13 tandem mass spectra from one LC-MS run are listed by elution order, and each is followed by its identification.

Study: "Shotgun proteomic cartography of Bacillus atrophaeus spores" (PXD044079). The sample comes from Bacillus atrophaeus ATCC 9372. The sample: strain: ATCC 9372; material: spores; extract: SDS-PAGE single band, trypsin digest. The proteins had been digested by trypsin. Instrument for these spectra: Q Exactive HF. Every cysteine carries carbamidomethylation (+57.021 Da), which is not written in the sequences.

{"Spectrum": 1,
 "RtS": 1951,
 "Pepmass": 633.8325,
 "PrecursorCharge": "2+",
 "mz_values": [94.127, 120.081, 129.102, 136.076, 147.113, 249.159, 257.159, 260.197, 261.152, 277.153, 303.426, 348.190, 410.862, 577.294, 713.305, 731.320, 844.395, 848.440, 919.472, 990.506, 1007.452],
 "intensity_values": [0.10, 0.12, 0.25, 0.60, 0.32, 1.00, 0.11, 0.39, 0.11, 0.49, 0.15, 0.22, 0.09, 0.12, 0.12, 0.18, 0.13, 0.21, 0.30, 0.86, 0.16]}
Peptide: LYAATEDKDIK
Reliability: very high
Calculated mass: 1265.6503 Da; Precursor mass error: +0.1 ppm; Species: Bacillus atrophaeus
Peaks accounted for:
129.102 → y1-H2O
136.076 → Y immonium
147.113 → y1
249.159 → a2
260.197 → y2
277.153 → b2
348.190 → b3
577.294 → y10++
848.440 → y7
919.472 → y8
990.506 → y9
1007.452 → b9

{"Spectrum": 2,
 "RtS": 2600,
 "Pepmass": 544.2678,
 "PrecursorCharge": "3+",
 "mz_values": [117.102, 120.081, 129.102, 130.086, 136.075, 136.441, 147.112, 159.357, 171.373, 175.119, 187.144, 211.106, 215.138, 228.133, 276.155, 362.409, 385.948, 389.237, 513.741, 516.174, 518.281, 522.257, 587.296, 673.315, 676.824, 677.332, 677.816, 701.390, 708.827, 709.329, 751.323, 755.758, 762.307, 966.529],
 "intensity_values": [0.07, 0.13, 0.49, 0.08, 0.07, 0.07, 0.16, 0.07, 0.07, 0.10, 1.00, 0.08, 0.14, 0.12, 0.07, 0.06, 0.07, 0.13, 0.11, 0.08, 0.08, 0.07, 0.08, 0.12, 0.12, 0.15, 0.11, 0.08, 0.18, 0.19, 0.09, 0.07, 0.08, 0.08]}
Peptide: TIAGTFTM(ox)HHELEK
Reliability: high
Calculated mass: 1629.7821 Da; Precursor mass error: -0.3 ppm; Species: Bacillus atrophaeus
Peaks accounted for:
120.081 → F immonium
129.102 → y1-H2O
130.086 → y1-NH3
147.112 → y1
187.144 → a2
215.138 → b2
276.155 → y2
389.237 → y3
518.281 → y4
673.315 → y11++
708.827 → y12++
709.329 → y12++ 13C

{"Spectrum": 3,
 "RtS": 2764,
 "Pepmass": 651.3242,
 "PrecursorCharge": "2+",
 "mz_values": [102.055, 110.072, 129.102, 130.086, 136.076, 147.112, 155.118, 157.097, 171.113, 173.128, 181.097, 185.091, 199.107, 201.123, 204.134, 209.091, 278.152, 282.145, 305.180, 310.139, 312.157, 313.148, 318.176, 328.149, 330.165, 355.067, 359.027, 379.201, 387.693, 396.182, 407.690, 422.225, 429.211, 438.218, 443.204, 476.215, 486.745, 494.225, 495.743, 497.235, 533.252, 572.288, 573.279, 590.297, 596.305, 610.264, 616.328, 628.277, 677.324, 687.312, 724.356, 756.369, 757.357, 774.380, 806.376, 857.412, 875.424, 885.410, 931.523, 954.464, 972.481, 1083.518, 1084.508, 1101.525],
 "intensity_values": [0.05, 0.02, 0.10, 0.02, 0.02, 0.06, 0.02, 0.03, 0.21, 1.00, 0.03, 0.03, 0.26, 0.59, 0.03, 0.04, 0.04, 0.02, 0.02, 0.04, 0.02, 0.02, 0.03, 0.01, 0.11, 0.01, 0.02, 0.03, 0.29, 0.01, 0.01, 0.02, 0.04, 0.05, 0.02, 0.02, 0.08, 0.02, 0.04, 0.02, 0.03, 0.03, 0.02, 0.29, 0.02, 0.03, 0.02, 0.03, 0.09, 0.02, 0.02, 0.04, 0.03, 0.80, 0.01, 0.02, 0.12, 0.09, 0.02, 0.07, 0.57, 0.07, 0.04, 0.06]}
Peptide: SIEPTPSPNTMK
Reliability: very high
Calculated mass: 1300.6333 Da; Precursor mass error: +0.4 ppm; Species: Bacillus atrophaeus
Peaks accounted for:
102.055 → E immonium
129.102 → y1-H2O
130.086 → y1-NH3
147.112 → y1
157.097 → internal-PS-CO
171.113 → internal-PT-CO
173.128 → a2
181.097 → internal-PT-H2O
185.091 → internal-PS
199.107 → internal-PT
201.123 → b2
278.152 → y2
282.145 → internal-PSP
310.139 → internal-EPT-H2O
312.157 → b3-H2O
313.148 → internal-PNT
328.149 → internal-EPT
330.165 → b3
379.201 → y3
387.693 → y7++
429.211 → y8-H2O++
438.218 → y8++
476.215 → y4-NH3
486.745 → y9++
497.235 → internal-PSPNT
572.288 → y5-H2O
590.297 → y5
628.277 → internal-PSPNTM
677.324 → y6
756.369 → y7-H2O
757.357 → y7-NH3
774.380 → y7
857.412 → y8-H2O
875.424 → y8
954.464 → y9-H2O
972.481 → y9
1083.518 → y10-H2O
1101.525 → y10

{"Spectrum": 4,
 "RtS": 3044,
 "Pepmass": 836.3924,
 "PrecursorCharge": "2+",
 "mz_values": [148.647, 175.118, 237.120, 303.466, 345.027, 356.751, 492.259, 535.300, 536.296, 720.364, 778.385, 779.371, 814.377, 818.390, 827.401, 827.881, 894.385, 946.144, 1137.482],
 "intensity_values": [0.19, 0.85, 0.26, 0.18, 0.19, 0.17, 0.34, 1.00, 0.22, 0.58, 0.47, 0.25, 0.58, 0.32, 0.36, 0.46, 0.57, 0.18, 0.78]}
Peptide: TYGVSRDDQDAFAAR
Reliability: high
Calculated mass: 1670.7649 Da; Precursor mass error: +3.2 ppm; Species: Bacillus atrophaeus
Peaks accounted for:
175.118 → y1
237.120 → a2
535.300 → y5
778.385 → y7
779.371 → b7
827.881 → precursor-NH3++
894.385 → b8
1137.482 → b10

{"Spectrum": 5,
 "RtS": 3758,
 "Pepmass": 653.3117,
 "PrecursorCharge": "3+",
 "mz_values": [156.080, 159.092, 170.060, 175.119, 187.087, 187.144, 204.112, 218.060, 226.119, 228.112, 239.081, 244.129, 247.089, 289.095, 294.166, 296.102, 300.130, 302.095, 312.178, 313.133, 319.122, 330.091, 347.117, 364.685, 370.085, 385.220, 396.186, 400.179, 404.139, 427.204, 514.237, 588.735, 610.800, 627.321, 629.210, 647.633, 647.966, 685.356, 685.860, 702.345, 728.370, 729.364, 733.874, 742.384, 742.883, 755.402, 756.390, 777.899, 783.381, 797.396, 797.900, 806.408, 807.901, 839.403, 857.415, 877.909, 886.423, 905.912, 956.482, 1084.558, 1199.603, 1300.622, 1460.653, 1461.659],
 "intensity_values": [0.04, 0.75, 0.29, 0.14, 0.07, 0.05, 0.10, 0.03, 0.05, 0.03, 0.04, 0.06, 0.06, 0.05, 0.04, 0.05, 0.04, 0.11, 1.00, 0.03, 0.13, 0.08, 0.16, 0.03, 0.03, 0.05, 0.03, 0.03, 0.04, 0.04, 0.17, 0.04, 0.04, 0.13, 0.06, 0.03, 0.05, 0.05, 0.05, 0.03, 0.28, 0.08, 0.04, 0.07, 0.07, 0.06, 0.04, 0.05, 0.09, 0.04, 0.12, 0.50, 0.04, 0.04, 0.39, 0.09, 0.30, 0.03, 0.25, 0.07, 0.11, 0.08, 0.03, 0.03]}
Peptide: WCGANGIDKVETLSDHR
Reliability: very high
Calculated mass: 1956.9112 Da; Precursor mass error: +1.1 ppm; Species: Bacillus atrophaeus
Peaks accounted for:
159.092 → W immonium
175.119 → y1
218.060 → internal-CG
244.129 → internal-DK
289.095 → internal-CGA
294.166 → y2-H2O
300.130 → internal-GANG
312.178 → y2
319.122 → a2
347.117 → b2
364.685 → y6++
404.139 → b3
427.204 → y3
514.237 → y4
627.321 → y5
629.210 → b6-NH3
647.633 → precursor-NH3+++
647.966 → precursor-NH3+++ 13C
685.356 → y12++
685.860 → y12++ 13C
728.370 → y6
742.384 → y13++
742.883 → y13++ 13C
777.899 → y14++
797.396 → y15-H2O++
797.900 → y15-NH3++
806.408 → y15++
839.403 → y7-H2O
857.415 → y7
877.909 → y16-NH3++
886.423 → y16++
956.482 → y8
1199.603 → y10

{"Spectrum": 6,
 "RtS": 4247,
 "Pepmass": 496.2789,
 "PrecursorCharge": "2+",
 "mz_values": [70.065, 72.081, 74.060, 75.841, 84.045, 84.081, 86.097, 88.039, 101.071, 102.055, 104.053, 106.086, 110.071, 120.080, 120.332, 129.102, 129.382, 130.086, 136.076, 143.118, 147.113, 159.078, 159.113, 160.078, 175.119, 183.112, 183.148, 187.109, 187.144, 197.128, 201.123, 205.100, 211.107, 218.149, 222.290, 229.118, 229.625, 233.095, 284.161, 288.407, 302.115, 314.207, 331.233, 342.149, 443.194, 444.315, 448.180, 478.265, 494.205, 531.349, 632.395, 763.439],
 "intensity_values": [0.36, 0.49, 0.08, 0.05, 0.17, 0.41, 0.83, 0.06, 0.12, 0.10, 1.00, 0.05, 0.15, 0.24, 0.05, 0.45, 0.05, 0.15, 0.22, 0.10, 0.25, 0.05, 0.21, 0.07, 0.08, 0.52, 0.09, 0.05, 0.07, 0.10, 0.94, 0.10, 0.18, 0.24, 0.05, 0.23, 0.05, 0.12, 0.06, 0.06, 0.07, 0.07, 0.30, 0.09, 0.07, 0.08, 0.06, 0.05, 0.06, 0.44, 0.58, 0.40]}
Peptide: EVMTSILAK
Reliability: very high
Calculated mass: 990.5420 Da; Precursor mass error: +1.3 ppm; Species: Bacillus atrophaeus
Peaks accounted for:
72.081 → V immonium
74.060 → T immonium
84.045 → E-H2O immonium
84.081 → K-NH3 immonium
86.097 → L/I immonium
102.055 → a1
104.053 → M immonium
129.102 → y1-H2O
130.086 → y1-NH3
147.113 → y1
201.123 → a2
205.100 → internal-MT-CO
211.107 → b2-H2O
218.149 → y2
229.118 → b2
233.095 → internal-MT
314.207 → y3-NH3
331.233 → y3
342.149 → b3-H2O
443.194 → b4-H2O
444.315 → y4
531.349 → y5
632.395 → y6
763.439 → y7

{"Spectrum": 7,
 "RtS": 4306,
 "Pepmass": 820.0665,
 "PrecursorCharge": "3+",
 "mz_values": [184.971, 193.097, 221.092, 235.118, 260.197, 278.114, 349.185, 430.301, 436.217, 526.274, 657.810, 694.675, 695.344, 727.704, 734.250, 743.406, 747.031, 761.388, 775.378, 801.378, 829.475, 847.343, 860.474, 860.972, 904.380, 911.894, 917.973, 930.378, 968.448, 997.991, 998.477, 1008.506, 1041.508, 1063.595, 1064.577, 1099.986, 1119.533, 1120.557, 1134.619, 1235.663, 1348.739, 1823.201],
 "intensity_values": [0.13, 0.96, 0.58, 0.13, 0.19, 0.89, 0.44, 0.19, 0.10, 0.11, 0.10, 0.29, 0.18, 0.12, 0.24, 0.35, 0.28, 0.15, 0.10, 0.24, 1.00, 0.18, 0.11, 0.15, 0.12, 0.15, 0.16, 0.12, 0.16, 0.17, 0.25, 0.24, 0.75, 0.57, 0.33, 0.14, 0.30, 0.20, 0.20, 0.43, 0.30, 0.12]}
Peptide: GYGVSCDAYHITAPHPNSTGIIK
Reliability: very high
Calculated mass: 2457.1747 Da; Precursor mass error: +1.2 ppm; Species: Bacillus atrophaeus
Peaks accounted for:
193.097 → a2
221.092 → b2
235.118 → internal-PH
260.197 → y2
278.114 → b3
430.301 → y4
743.406 → y14++
829.475 → y8
860.474 → y16++
860.972 → y16++ 13C
911.894 → b17-H2O++
917.973 → y17++
997.991 → y18++
1041.508 → y19++
1063.595 → y10
1099.986 → b21++
1119.533 → y21++
1134.619 → y11
1235.663 → y12
1348.739 → y13

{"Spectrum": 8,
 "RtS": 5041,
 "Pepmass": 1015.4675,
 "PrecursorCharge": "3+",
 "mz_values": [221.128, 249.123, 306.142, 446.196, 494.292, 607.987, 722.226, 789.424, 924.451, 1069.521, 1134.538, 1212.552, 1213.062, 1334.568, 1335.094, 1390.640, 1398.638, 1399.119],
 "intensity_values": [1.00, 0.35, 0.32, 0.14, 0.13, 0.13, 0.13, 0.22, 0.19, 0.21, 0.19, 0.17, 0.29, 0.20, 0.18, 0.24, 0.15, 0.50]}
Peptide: TFGADEGNDYQLEDVKQTEDGTHFSIK
Reliability: high
Calculated mass: 3043.3683 Da; Precursor mass error: +4.1 ppm; Species: Bacillus atrophaeus
Peaks accounted for:
221.128 → a2
249.123 → b2
306.142 → b3
494.292 → y4
789.424 → y7
1069.521 → y18++
1134.538 → y10
1212.552 → y21++
1213.062 → y21++ 13C
1398.638 → y25++

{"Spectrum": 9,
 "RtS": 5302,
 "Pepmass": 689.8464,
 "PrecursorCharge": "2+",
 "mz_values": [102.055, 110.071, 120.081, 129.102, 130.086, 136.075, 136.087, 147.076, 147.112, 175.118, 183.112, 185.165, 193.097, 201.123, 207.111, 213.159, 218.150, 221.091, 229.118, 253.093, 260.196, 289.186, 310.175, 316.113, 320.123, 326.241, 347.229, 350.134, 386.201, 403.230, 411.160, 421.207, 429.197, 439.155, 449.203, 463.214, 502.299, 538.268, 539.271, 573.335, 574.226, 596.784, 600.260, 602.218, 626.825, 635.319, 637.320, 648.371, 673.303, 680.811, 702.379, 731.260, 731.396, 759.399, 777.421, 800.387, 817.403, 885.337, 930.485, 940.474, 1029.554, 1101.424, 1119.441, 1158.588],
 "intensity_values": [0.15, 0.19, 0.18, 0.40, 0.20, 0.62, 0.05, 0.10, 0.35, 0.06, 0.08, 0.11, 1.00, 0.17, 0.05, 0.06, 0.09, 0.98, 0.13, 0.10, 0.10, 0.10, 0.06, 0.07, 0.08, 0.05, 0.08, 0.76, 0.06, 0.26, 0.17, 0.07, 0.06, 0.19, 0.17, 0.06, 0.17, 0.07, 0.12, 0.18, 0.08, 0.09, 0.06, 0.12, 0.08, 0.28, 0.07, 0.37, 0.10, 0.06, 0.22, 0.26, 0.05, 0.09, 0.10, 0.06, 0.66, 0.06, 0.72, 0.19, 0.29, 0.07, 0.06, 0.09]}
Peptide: GYEVLDEAVNAAK
Reliability: very high
Calculated mass: 1377.6776 Da; Precursor mass error: +0.5 ppm; Species: Bacillus atrophaeus
Peaks accounted for:
102.055 → E immonium
129.102 → y1-H2O
130.086 → y1-NH3
136.075 → Y immonium
147.112 → y1
185.165 → internal-VL-CO
193.097 → a2
201.123 → y2-NH3
213.159 → internal-VL
218.150 → y2
221.091 → b2
229.118 → internal-EV
289.186 → y3
316.113 → internal-DEA
350.134 → b3
386.201 → y4-NH3
403.230 → y4
421.207 → a4
429.197 → internal-LDEA
449.203 → b4
502.299 → y5
573.335 → y6
702.379 → y7
817.403 → y8
930.485 → y9
1029.554 → y10
1158.588 → y11

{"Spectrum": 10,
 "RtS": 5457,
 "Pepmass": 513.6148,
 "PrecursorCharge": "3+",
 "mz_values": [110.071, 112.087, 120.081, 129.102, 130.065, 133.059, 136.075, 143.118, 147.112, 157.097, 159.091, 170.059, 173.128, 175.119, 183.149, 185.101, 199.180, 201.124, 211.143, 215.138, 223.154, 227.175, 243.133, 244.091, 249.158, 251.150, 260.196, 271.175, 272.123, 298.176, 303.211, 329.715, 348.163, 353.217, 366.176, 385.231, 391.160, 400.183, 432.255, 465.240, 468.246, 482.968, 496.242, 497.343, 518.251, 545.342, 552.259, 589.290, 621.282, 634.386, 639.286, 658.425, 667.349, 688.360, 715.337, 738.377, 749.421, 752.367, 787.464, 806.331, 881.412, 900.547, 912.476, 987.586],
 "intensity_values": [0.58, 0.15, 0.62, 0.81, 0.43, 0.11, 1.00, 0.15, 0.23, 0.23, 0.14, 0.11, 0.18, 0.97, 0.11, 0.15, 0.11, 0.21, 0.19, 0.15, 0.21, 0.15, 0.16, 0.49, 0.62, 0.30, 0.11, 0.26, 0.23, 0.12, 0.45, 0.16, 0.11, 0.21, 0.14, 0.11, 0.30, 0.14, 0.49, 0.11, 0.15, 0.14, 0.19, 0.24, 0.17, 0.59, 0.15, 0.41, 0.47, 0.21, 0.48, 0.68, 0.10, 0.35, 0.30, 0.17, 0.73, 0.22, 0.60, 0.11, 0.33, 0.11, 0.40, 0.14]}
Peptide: HLDWSLELLEKR
Reliability: very high
Calculated mass: 1537.8253 Da; Precursor mass error: -1.8 ppm; Species: Bacillus atrophaeus
Peaks accounted for:
110.071 → H immonium
112.087 → R-NH3 immonium
159.091 → W immonium
175.119 → y1
223.154 → a2
251.150 → b2
303.211 → y2
329.715 → y5++
348.163 → b3-H2O
366.176 → b3
385.231 → y6-H2O++
432.255 → y3
545.342 → y4
552.259 → b4
621.282 → b5-H2O
639.286 → b5
658.425 → y5
752.367 → b6
787.464 → y6
881.412 → b7
900.547 → y7
987.586 → y8

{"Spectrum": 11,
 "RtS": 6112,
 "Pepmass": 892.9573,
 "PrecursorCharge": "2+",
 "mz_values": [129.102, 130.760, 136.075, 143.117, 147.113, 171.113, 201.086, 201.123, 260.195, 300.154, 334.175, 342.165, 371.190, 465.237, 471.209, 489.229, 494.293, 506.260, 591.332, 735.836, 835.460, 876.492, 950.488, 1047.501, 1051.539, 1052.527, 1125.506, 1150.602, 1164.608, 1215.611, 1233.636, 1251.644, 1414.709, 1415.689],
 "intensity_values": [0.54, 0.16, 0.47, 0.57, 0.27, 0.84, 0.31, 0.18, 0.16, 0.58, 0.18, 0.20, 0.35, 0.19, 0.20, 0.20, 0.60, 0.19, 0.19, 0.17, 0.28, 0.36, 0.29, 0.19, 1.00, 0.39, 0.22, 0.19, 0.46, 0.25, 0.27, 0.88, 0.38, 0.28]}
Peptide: GLEAYSLTDNGAVYAIK
Reliability: very high
Calculated mass: 1783.8992 Da; Precursor mass error: +0.5 ppm; Species: Bacillus atrophaeus
Peaks accounted for:
129.102 → y1-H2O
136.075 → Y immonium
143.117 → a2
147.113 → y1
171.113 → b2
201.086 → internal-EA
201.123 → internal-SL
260.195 → y2
300.154 → b3
334.175 → internal-AVY
371.190 → b4
494.293 → y4
835.460 → y8
950.488 → y9
1051.539 → y10
1164.608 → y11
1233.636 → y12-H2O
1251.644 → y12
1414.709 → y13

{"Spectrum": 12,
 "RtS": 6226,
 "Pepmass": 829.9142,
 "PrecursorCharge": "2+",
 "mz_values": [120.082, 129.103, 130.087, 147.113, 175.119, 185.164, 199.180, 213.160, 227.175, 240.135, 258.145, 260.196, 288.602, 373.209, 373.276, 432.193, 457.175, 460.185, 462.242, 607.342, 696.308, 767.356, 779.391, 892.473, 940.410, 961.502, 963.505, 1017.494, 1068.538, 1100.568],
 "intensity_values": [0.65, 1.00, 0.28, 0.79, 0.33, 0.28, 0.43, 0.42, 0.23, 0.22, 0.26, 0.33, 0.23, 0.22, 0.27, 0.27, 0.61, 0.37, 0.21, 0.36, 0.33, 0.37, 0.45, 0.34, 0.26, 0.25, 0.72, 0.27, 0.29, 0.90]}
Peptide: GMEAAVHAIGDLAFEK
Reliability: high
Calculated mass: 1657.8134 Da; Precursor mass error: +0.3 ppm; Species: Bacillus atrophaeus
Peaks accounted for:
120.082 → F immonium
129.103 → y1-H2O
130.087 → y1-NH3
147.113 → y1
258.145 → y2-H2O
460.185 → b5
607.342 → y5
696.308 → b7
767.356 → b8
779.391 → y7
892.473 → y8
963.505 → y9
1100.568 → y10

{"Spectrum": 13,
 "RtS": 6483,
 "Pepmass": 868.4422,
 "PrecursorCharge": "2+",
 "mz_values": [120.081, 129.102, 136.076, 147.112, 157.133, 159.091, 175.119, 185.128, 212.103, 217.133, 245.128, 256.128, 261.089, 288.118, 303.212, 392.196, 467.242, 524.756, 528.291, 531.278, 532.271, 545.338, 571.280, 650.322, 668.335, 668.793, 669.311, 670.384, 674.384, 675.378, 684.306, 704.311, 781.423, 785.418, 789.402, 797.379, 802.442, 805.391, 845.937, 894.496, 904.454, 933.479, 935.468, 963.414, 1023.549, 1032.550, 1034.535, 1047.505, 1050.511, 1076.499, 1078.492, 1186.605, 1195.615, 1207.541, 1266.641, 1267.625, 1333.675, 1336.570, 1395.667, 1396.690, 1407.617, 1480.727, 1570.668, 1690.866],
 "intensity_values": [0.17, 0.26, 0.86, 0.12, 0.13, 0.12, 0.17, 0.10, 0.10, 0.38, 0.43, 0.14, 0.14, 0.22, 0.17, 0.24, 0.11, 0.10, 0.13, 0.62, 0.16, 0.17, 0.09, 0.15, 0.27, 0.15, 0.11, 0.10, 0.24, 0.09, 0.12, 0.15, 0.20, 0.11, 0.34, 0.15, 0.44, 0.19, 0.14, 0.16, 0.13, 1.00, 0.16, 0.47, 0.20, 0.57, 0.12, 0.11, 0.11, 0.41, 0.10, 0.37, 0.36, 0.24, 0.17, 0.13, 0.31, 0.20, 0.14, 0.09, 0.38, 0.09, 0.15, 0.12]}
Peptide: SAPFFYEILHPEASK
Reliability: very high
Calculated mass: 1734.8617 Da; Precursor mass error: +4.7 ppm; Species: Bacillus atrophaeus
Peaks accounted for:
120.081 → F immonium
129.102 → y1-H2O
136.076 → Y immonium
147.112 → y1
256.128 → b3
288.118 → internal-EAS
392.196 → internal-PFF
531.278 → y5
650.322 → y6-H2O
668.335 → y6
684.306 → internal-PFFYE
781.423 → y7
789.402 → y13++
894.496 → y8
1023.549 → y9
1186.605 → y10
1333.675 → y11
1480.727 → y12